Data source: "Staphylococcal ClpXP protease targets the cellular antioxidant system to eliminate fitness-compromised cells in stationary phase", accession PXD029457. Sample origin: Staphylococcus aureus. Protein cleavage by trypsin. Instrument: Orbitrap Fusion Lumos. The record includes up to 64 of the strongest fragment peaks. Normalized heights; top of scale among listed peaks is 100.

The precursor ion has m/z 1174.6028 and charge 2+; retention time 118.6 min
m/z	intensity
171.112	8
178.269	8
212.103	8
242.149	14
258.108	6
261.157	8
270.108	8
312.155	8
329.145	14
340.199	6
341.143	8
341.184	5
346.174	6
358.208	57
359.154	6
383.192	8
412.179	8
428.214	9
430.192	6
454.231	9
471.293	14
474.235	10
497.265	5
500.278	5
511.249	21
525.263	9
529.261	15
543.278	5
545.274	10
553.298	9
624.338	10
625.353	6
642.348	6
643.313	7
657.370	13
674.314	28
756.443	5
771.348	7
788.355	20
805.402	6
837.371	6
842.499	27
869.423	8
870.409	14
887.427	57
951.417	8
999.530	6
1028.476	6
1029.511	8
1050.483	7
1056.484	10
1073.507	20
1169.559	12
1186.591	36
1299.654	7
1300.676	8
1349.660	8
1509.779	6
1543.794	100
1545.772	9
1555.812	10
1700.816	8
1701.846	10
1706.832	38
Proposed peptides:
- VAAADTIYPFTQAENVWLPNK	0.99
Modifications: none
Formula: C109H162N26O32
Share of listed intensity explained: 53%
Bond coverage: 13 of 20
Observed mass: 2347.191 Da
Order not fixed by the main ion series: V1-A2, A4-D5, P9-F10, T11-A13, E14-N15, N20-K21
Marked peaks: b(2) = 171.112, int(PN) = 212.103, b(3) = 242.149, int(AAD) = 258.108, y(2) = 261.157, int(QAE) = 329.145, y(3)-H2O = 340.199, y(3)-NH3 = 341.184, int(PFT) = 346.174, y(3) = 358.208, int(AADT) = 359.154, b(5) = 428.214, int(TQAE) = 430.192, y(4) = 471.293, int(PFTQ) = 474.235, b(6)-H2O = 511.249, b(6) = 529.261, int(PFTQA) = 545.274, b(7)-H2O = 624.338, b(7) = 642.348, y(5) = 657.370, int(PFTQAE) = 674.314, y(6) = 756.443, b(8) = 805.402, y(8) = 999.530, y(11) = 1299.654, b(13) = 1349.660, y(13) = 1543.794, y(14) = 1706.832